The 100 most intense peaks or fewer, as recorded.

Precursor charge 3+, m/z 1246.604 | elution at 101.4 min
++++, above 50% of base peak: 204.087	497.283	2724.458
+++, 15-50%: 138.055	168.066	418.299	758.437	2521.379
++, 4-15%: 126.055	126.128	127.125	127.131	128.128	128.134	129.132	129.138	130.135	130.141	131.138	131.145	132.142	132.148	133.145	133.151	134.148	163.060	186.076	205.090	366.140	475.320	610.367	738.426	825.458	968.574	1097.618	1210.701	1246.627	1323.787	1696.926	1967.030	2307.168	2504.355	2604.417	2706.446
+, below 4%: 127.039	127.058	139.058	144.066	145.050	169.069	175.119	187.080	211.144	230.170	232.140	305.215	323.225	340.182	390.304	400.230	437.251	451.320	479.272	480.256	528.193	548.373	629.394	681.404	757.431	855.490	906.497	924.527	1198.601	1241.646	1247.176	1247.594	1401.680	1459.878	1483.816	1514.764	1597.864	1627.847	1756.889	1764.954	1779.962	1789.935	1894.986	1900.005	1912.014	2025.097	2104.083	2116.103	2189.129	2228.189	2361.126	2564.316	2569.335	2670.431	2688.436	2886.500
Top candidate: (tmtpro)-IGPGEPLELLC(cam)N(HexNAc2Hex5)VSGALPPAGR (very likely)
Mods: a TMTpro tag on the N-terminus, carbamidomethylation on C11 and an N-glycan of composition HexNAc2Hex5 on N12; Chemical formula: C151[13C]7H262N30[15N]2O68S; Monoisotopic mass: 3736.7924 Da; Intensity explained: 83%; Protein match: Immunoglobulin superfamily member 8 (Igsf8, A0A8I6ANQ3); Position in protein: 364-385; Neutral mass: 3736.790 Da
Marked peaks:
126.128  tag reporter
127.125  tag reporter
127.131  tag reporter
128.128  tag reporter
128.134  tag reporter
129.132  tag reporter
129.138  tag reporter
130.135  tag reporter
130.141  tag reporter
131.138  tag reporter
131.145  tag reporter
132.142  tag reporter
132.148  tag reporter
133.145  tag reporter
133.151  tag reporter
134.148  tag reporter
138.055  HexNAc fragment oxonium
139.058  HexNAc fragment oxonium+i
144.066  HexNAc fragment oxonium
168.066  HexNAc-2H2O oxonium
169.069  HexNAc-2H2O oxonium+i
175.119  y1
186.076  HexNAc-H2O oxonium
187.080  HexNAc-H2O oxonium+i
204.087  HexNAc oxonium
205.090  HexNAc oxonium+i
211.144  PL internal
232.140  y2
305.215  cleaved tag
366.140  HexHexNAc oxonium
390.304  a1
400.230  y4
418.299  b1
475.320  b2
480.256  y5-NH3
497.283  y5
528.193  Hex2HexNAc oxonium
610.367  y6
629.394  b4
681.404  y7
738.426  y8
758.437  b5
825.458  y9
855.490  b6
924.527  y10
968.574  b7
1097.618  b8
1198.601  y12
1210.701  b9
1323.787  b10
1483.816  b11
1597.864  b12
1696.926  b13
1894.986  b16-NH3
1912.014  b16
2025.097  b17
2104.083  y21
2521.379  Y0
2724.458  Y1

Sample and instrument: The material is from Rattus norvegicus. Experimental condition: material: hippocampus; time: young adult (8 weeks old at start); tmt mix: ethanol gavage and water gavage rats; fraction: 7. Cleaved with trypsin. Instrument: Q Exactive HF.